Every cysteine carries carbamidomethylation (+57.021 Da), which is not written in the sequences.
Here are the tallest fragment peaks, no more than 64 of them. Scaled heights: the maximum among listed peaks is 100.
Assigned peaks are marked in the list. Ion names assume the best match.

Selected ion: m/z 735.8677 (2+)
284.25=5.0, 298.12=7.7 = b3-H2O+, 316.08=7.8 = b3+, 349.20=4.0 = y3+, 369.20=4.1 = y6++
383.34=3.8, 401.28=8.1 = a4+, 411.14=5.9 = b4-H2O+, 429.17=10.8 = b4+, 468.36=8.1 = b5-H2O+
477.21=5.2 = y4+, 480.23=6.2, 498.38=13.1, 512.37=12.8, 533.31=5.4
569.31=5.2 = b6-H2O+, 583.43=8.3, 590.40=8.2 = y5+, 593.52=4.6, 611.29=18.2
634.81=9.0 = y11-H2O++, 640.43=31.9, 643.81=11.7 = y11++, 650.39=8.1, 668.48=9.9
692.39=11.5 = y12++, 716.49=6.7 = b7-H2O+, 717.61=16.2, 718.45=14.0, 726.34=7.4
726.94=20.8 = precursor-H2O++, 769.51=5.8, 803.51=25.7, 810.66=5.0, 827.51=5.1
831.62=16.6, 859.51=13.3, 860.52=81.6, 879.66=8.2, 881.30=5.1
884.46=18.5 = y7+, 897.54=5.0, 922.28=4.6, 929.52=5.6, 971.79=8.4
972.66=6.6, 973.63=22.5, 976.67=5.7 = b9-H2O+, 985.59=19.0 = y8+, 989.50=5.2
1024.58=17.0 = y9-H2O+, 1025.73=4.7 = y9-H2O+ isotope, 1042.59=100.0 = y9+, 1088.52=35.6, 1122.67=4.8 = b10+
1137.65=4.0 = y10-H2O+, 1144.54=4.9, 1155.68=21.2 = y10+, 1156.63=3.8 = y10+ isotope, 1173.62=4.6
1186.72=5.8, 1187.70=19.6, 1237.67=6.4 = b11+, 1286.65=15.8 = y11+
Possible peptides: {"SPMIGTFFLQDSK": 0.99}
Modifications: none
Formula: C67H103N15O20S
Monoisotopic mass: 1469.7225 Da
Intensity explained: 44%
Backbone bonds with an ion: 11 of 12
From protein: Acetyl-CoA carboxylase, biotin carboxyl carrier protein (accB, A0A0H3K8U6)
Residues: 77-89
Observed mass: 1469.721 Da
Residues the ladder does not order: S12-K13

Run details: This sample is of Staphylococcus aureus subsp. aureus str. Newman origin. The protein sample was treated with trypsin for digestion. Fragment masses are of low resolution, good to about 0.5 m/z.